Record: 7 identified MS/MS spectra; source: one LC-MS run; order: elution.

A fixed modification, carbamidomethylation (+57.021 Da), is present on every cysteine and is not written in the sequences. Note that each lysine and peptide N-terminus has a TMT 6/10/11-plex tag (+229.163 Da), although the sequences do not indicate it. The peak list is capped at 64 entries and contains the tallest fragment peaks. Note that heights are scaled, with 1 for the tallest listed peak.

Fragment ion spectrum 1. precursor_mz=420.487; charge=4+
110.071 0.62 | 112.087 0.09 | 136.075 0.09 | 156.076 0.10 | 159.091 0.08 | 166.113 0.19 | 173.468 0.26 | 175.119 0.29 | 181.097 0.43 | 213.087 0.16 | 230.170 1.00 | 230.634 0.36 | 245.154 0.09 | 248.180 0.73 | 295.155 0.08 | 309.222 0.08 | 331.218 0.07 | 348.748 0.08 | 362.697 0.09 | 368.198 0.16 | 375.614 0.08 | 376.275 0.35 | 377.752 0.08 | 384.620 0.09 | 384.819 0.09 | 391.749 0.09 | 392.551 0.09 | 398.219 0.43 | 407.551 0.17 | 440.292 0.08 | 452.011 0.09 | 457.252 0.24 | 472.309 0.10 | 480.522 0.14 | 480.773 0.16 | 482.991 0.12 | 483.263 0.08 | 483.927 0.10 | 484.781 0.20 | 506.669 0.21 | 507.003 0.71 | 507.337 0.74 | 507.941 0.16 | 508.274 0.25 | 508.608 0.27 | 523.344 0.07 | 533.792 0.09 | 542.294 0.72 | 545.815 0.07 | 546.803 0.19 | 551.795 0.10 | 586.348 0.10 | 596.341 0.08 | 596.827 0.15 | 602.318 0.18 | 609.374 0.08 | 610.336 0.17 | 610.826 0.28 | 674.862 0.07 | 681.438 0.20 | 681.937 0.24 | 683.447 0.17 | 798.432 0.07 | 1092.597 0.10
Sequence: TWSKEEERR
Posterior probability: 90%
Lower-ranked matches: n/a
Monoisotopic mass: 1677.9204 Da
Intensity explained: 18%
Protein's organism: Chaetomium thermophilum
Stretches of unproven order: W2-E5
Identified fragments: {"112.087": "immonium R-NH3", "159.091": "immonium W", "166.113": "y2++", "175.119": "y1+", "230.170": "tag ion", "230.634": "y3++", "295.155": "y4++", "331.218": "b1+", "545.815": "b5++", "610.336": "b6++", "674.862": "b7++"}

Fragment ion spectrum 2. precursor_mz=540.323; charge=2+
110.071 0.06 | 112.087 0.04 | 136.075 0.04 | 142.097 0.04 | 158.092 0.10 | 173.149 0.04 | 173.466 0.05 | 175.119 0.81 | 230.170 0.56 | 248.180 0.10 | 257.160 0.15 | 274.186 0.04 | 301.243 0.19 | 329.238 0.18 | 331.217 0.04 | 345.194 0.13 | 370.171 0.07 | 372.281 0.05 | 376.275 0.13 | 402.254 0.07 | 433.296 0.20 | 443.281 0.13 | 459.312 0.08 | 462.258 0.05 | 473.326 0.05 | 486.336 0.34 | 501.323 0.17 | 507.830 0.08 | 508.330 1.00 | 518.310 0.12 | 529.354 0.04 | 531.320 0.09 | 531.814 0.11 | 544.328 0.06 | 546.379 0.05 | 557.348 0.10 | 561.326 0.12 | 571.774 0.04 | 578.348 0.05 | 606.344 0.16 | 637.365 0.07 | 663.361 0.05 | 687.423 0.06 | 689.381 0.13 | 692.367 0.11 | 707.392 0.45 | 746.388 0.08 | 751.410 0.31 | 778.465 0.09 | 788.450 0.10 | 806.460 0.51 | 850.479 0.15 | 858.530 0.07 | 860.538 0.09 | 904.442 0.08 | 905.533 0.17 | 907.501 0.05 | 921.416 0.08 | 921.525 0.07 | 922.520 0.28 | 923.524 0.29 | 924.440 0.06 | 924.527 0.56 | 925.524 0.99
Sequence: VNYTVVR
Posterior probability: 99%
Lower-ranked matches: n/a
Monoisotopic mass: 1078.6338 Da
Intensity explained: 41%
Protein's organism: Chaetomium thermophilum
Stretches of unproven order: none
Identified fragments: {"112.087": "immonium R-NH3", "136.075": "immonium Y", "158.092": "y1-NH3+", "175.119": "y1+", "230.170": "tag ion", "257.160": "y2-NH3+", "274.186": "y2+", "301.243": "a1+", "329.238": "b1+", "443.281": "b2+", "531.320": "p-H2O++", "531.814": "p-NH3++", "578.348": "a3+", "606.344": "b3+", "637.365": "y5+", "689.381": "b4-H2O+", "707.392": "b4+", "751.410": "y6+", "778.465": "a5+", "788.450": "b5-H2O+", "806.460": "b5+", "905.533": "b6+"}

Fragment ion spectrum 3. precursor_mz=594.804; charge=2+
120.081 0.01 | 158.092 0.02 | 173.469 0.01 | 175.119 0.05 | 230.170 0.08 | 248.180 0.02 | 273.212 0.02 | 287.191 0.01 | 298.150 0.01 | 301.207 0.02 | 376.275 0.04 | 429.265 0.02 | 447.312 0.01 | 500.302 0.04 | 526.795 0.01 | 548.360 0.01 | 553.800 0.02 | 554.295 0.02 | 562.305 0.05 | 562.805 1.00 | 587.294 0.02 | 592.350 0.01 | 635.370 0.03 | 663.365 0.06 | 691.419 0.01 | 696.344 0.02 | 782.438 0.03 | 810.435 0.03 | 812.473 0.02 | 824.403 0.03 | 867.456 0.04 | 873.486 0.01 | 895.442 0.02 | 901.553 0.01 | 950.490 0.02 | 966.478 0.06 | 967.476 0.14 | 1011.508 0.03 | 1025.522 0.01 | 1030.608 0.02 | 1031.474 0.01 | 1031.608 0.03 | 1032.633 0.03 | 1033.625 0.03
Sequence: AQAYFGM[Oxidation]R
Posterior probability: 90%
Lower-ranked matches: n/a
Monoisotopic mass: 1187.5960 Da
Intensity explained: 69%
Protein's organism: Chaetomium thermophilum
Stretches of unproven order: none
Identified fragments: {"120.081": "immonium F", "158.092": "y1-NH3+", "175.119": "y1+", "230.170": "tag ion", "273.212": "a1+", "301.207": "b1+", "429.265": "b2+", "500.302": "b3+", "562.805": "p-CH4SO++", "635.370": "a4+", "663.365": "b4+", "696.344": "y6-CH4SO+", "782.438": "a5+", "810.435": "b5+", "824.403": "y7-CH4SO+", "867.456": "b6+", "950.490": "b7-CH4SO+"}
Likely co-fragmented peptide: GPIVTDK (2+), giving y1+ 376.275, y3+ 592.350, y4+ 691.419, b6+ 812.473, y6+ 901.553

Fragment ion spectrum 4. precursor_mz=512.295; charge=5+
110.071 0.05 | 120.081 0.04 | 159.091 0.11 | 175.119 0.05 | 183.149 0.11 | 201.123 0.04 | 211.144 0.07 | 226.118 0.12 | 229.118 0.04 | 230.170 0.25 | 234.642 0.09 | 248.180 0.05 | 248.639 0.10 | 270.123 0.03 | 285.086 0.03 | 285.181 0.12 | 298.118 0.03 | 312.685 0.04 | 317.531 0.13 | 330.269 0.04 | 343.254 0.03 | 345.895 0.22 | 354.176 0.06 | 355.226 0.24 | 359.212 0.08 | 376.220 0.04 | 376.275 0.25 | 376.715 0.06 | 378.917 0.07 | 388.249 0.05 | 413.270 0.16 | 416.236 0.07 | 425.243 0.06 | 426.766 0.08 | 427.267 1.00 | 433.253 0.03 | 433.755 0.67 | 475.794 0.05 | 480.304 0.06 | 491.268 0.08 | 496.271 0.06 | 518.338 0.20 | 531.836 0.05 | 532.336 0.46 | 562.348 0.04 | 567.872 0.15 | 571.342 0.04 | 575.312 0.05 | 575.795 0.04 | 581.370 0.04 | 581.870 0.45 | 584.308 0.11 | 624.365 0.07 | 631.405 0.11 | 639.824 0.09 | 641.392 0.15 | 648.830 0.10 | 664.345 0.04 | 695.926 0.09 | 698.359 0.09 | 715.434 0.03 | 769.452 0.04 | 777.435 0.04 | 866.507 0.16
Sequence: EHKPLVVEWDPQQHK
Posterior probability: 99%
Lower-ranked matches: n/a
Monoisotopic mass: 2556.4421 Da
Intensity explained: 77%
Protein's organism: Chaetomium thermophilum
Stretches of unproven order: Q13-H14
Identified fragments: {"110.071": "immonium H", "159.091": "immonium W", "183.149": "internal PL-CO", "201.123": "internal VE-CO", "211.144": "internal PL", "226.118": "internal PQ", "229.118": "internal VE", "230.170": "tag ion", "248.639": "b2++", "285.181": "b3+++", "312.685": "y3-NH3++", "317.531": "b4+++", "354.176": "internal PQQ", "355.226": "b5+++", "359.212": "b1+", "376.275": "y1+", "376.715": "y4-NH3++", "388.249": "b6+++", "425.243": "y5-NH3++", "427.267": "b3++", "433.755": "y5++", "475.794": "b4++", "491.268": "y6++", "496.271": "b2+", "532.336": "b5++", "575.795": "y7-NH3++", "581.870": "b6++", "584.308": "y7++", "624.365": "y3-NH3+", "631.405": "b7++", "639.824": "y8-H2O++", "641.392": "y3+", "648.830": "y8++", "695.926": "b8++", "698.359": "y9++", "769.452": "y4+", "866.507": "y5+"}

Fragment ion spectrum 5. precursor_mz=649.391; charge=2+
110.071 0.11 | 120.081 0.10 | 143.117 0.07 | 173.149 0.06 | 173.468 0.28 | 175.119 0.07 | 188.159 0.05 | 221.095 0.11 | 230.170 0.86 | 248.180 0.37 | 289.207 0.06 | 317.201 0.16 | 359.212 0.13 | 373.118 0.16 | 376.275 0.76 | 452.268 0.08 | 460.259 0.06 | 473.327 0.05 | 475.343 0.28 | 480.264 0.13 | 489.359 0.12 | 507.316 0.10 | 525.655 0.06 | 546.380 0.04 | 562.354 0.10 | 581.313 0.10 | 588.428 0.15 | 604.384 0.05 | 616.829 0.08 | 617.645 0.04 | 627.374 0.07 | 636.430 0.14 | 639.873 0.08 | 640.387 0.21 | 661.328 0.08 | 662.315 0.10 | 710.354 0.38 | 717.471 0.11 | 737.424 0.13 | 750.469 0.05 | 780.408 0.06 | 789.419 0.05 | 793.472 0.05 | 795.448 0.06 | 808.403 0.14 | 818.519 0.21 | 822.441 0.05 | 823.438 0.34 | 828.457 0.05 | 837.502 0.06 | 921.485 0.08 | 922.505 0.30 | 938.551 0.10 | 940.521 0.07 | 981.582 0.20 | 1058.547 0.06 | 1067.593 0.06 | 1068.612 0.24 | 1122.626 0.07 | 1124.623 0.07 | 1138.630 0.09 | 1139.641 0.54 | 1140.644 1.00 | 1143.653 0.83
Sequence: SYTEIVK
Posterior probability: 99%
Lower-ranked matches: n/a
Monoisotopic mass: 1296.7695 Da
Intensity explained: 40%
Protein's organism: Chaetomium thermophilum
Stretches of unproven order: none
Identified fragments: {"230.170": "tag ion", "289.207": "a1+", "317.201": "b1+", "376.275": "y1+", "452.268": "a2+", "475.343": "y2+", "480.264": "b2+", "581.313": "b3+", "588.428": "y3+", "640.387": "p-H2O++", "710.354": "b4+", "717.471": "y4+", "795.448": "a5+", "818.519": "y5+", "823.438": "b5+", "922.505": "b6+", "981.582": "y6+"}

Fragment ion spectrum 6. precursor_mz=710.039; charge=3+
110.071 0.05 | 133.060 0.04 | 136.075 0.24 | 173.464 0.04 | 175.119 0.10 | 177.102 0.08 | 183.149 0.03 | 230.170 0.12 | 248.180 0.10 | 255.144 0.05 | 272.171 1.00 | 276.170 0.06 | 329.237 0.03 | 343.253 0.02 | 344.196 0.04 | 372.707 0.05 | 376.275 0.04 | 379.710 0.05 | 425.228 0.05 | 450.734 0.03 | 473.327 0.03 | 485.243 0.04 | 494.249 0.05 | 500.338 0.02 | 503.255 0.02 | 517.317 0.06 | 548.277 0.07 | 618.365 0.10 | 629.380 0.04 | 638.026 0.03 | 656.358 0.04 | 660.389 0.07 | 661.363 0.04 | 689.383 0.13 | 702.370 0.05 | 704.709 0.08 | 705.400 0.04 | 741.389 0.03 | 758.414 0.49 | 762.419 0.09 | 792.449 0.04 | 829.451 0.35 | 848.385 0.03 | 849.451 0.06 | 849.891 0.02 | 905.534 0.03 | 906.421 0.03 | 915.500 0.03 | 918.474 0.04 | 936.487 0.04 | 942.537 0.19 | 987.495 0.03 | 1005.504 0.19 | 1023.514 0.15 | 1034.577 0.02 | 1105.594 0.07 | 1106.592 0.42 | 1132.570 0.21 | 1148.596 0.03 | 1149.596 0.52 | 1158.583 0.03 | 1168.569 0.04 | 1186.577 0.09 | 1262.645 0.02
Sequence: SSLTSGSSSYIAPINTSAR
Posterior probability: 99%
Lower-ranked matches: n/a
Monoisotopic mass: 2127.1011 Da
Intensity explained: 42%
Protein's organism: Chaetomium thermophilum
Stretches of unproven order: S1-L3, N15-A18
Identified fragments: {"136.075": "immonium Y", "175.119": "y1+", "230.170": "tag ion", "379.710": "y7++", "517.317": "b3+", "548.277": "y5+", "618.365": "b4+", "661.363": "y6+", "705.400": "b5+", "741.389": "y7-NH3+", "758.414": "y7+", "762.419": "b6+", "829.451": "y8+", "849.451": "b7+", "918.474": "b8-H2O+", "936.487": "b8+", "942.537": "y9+", "1005.504": "b9-H2O+", "1023.514": "b9+", "1105.594": "y10+", "1158.583": "a10+", "1168.569": "b10-H2O+", "1186.577": "b10+", "1262.645": "y12-NH3+"}

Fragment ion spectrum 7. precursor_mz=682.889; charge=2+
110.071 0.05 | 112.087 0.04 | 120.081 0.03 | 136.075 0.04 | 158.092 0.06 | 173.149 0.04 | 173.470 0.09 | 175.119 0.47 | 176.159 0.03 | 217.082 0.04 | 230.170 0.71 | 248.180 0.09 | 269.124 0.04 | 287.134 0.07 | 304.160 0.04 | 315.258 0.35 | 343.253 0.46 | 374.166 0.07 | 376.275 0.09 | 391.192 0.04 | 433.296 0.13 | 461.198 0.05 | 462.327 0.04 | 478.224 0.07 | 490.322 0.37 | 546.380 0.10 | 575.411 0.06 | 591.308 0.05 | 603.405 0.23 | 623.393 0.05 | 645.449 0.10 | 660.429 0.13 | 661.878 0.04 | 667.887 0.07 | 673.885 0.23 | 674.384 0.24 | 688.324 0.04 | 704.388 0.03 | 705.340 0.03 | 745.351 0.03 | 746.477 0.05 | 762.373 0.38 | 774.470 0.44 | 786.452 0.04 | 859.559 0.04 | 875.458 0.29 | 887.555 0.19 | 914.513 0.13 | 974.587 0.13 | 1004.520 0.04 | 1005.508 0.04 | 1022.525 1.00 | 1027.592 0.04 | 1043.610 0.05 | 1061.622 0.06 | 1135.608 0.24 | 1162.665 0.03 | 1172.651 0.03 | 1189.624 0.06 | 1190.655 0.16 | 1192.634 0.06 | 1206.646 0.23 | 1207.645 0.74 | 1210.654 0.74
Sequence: IFIGNLSSER
Posterior probability: 99%
Lower-ranked matches: n/a
Monoisotopic mass: 1363.7663 Da
Intensity explained: 67%
Protein's organism: Chaetomium thermophilum
Stretches of unproven order: none
Identified fragments: {"112.087": "immonium R-NH3", "120.081": "immonium F", "158.092": "y1-NH3+", "175.119": "y1+", "217.082": "internal SE", "230.170": "tag ion", "287.134": "y2-NH3+", "304.160": "y2+", "315.258": "a1+", "343.253": "b1+", "374.166": "y3-NH3+", "391.192": "y3+", "461.198": "y4-NH3+", "462.327": "a2+", "478.224": "y4+", "490.322": "b2+", "575.411": "a3+", "591.308": "y5+", "603.405": "b3+", "660.429": "b4+", "673.885": "p-H2O++", "674.384": "p-H2O++ iso1", "688.324": "y6-NH3+", "745.351": "y7-NH3+", "746.477": "a5+", "762.373": "y7+", "774.470": "b5+", "859.559": "a6+", "875.458": "y8+", "887.555": "b6+", "974.587": "b7+", "1004.520": "y9-H2O+", "1022.525": "y9+", "1043.610": "b8-H2O+", "1061.622": "b8+", "1162.665": "a9+", "1172.651": "b9-H2O+", "1190.655": "b9+"}

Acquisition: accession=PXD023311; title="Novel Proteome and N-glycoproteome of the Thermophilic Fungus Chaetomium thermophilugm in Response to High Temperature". Source organism: Thermochaetoides thermophila. The protease used was trypsin. Fragmentation was carried out by HCD, with Q Exactive Plus as the instrument.